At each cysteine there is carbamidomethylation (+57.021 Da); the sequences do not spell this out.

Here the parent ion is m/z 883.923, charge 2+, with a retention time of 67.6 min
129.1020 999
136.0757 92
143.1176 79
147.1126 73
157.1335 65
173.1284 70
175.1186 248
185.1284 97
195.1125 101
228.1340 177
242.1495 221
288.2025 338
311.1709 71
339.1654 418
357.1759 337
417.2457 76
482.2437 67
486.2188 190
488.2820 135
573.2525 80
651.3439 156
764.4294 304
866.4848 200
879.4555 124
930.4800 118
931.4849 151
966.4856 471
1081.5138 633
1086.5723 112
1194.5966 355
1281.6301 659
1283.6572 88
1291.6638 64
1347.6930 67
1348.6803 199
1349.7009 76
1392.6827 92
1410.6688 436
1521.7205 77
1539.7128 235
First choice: [Acetyl]-GKEESLDSDLYAELR
ID confidence: firm
Other possibilities: -
Elemental formula: C75H119N19O30
Monoisotopic mass: 1765.8370 Da
Bond coverage: 13 of 14
Protein: Platelet basic protein (PPBP, P02775)
Protein positions: 48-62
Organism: Homo sapiens
Order taken from the database: G1-K2
Fragment annotation:
ion	m/z
y_11	1281.63
y_9	1081.51
y_8	966.49
y_12	1410.67
b_3-H2O	339.17
y_10	1194.60
y_2	288.20
b_3	357.18
y_6	764.43
y_1	175.12
y_13	1539.71
b_4	486.22
b_2	228.13
y_5	651.34
y_4	488.28
y_7	879.46
imm Y	136.08
b_5	573.25
y_3	417.25

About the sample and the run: Biological source: Homo sapiens. Sample details: clinical group: histologically normal; time: adult; material: platelets; extract: SDS-PAGE gel protein fractionation; method: gel fractionation, LTQ Orbitrap Elite; fraction: 22. The protease used was trypsin. These are HCD spectra.